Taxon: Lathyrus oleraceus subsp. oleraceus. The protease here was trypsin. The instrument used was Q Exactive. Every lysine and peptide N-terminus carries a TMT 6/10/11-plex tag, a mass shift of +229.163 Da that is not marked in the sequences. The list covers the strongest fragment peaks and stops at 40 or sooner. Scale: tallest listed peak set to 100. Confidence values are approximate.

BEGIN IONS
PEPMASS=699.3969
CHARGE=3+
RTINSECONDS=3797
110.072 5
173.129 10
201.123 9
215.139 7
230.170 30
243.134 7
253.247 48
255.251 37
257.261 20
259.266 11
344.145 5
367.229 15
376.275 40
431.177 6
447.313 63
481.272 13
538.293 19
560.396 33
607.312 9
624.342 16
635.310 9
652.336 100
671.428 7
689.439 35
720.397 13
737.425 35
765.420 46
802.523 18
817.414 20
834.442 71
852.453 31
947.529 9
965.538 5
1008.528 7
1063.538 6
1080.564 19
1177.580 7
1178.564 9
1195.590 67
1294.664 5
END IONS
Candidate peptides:
1. HNGNISLDDVIEIAK [very high, 99%]
Modifications: only the fixed ones; Elemental formula: C86[13C]8H156N22[15N]2O29; Theoretical neutral mass: 2095.1679 Da; Precursor error: +0.5 ppm; Backbone bonds with an ion: 14 of 14; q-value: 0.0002; Order taken from the database: none
Peak assignments: 110.072 is imm(H), 173.129 is internal IS-CO, 201.123 is internal IS, 215.139 is internal IE-CO, 230.170 is cleaved tag, 243.134 is internal IE, 344.145 is internal LDD, 367.229 is b1, 376.275 is y1, 431.177 is internal SLDD, 447.313 is y2, 481.272 is b2, 538.293 is b3, 560.396 is y3, 624.342 is a4, 635.310 is b4-NH3, 652.336 is b4, 671.428 is y4-H2O, 689.439 is y4, 737.425 is a5, 765.420 is b5, 802.523 is y5, 834.442 is b6-H2O, 852.453 is b6, 947.529 is b7-H2O, 965.538 is b7, 1063.538 is b8-NH3, 1080.564 is b8, 1177.580 is b9-H2O, 1178.564 is b9-NH3, 1195.590 is b9, 1294.664 is b10